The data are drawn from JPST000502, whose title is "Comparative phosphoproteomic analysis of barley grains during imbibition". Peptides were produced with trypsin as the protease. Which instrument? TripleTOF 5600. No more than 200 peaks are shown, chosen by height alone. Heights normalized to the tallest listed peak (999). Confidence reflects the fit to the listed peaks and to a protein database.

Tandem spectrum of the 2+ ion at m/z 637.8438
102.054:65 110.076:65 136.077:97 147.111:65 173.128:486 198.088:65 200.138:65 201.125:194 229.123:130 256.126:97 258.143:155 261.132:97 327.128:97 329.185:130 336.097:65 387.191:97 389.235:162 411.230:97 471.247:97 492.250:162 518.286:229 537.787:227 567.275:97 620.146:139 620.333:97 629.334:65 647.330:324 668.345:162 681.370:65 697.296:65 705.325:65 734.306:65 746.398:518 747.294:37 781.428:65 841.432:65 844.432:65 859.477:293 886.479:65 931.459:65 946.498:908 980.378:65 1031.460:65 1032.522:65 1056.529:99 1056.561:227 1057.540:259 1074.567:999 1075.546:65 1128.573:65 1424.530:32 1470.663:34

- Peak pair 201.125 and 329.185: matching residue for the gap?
  They sit 128.060 apart, and that matches glutamine (Q) (residue mass 128.059).

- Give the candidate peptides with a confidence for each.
  TVQSLVEELEK
Posterior probability: 0.99

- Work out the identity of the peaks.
  1074.567 = y9 | 946.498 = y8 | 746.398 = y6 | 173.128 = a2 | 647.330 = y5 | 859.477 = y7 | 1057.540 = y9-NH3 | 518.286 = y4 | 537.787 = y9^2 | 1056.561 = y9-H2O | 201.125 = b2 | 389.235 = y3 | 258.143 = y2-H2O | 329.185 = b3 | 471.247 = internal-LVEE | 629.334 = precursor-NH3^2 | 102.054 = immonium E | 147.111 = y1 | 1128.573 = b10